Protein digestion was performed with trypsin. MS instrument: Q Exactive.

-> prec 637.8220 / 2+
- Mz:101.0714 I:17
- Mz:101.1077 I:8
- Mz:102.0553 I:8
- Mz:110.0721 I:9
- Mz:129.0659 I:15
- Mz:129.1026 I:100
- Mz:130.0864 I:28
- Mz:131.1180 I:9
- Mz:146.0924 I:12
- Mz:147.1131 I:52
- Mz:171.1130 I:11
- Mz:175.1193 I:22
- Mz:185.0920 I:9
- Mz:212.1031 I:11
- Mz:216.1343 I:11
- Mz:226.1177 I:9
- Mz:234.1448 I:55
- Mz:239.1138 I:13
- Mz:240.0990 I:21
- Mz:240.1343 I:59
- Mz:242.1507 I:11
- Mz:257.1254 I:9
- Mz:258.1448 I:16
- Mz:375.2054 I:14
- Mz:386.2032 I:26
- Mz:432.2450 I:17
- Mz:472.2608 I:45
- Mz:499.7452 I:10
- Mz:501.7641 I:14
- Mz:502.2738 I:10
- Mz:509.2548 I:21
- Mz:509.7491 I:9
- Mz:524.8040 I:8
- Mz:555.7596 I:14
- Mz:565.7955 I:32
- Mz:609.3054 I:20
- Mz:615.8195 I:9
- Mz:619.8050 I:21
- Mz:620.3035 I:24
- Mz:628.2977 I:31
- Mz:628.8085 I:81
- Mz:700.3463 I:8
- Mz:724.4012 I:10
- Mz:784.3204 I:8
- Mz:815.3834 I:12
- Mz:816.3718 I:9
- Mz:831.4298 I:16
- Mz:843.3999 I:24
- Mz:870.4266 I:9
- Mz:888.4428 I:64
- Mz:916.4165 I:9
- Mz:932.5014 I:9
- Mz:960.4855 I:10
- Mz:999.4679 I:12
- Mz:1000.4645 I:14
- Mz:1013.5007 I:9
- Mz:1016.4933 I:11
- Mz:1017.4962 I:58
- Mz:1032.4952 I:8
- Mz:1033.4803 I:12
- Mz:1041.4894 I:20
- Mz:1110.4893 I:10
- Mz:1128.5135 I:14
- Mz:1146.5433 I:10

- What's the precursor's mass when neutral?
  From (m/z − 1.00728) × 2 we get 1273.629 Da.

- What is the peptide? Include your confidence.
  GSLGEERNPTSK (confidence 99%)

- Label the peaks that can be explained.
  {"101.1077": "imm. K", "102.0553": "imm. E", "129.1026": "y1-H2O", "130.0864": "y1-NH3", "147.1131": "y1", "171.1130": "int LG", "212.1031": "int NP", "216.1343": "y2-H2O", "234.1448": "y2", "240.1343": "b3-H2O", "258.1448": "b3", "432.2450": "y4", "509.2548": "y9++", "555.7596": "b11-H2O++", "565.7955": "y10++", "609.3054": "y11++", "628.8085": "p-H2O++", "831.4298": "y7", "843.3999": "b8", "960.4855": "y8", "999.4679": "y9-H2O", "1000.4645": "y9-NH3", "1013.5007": "a10", "1017.4962": "y9", "1041.4894": "b10", "1128.5135": "b11"}

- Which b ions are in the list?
  b3, b8, b10 and b11.

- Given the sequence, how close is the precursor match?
  Compared with the calculated m/z (637.8204), the error amounts to +2.5 ppm.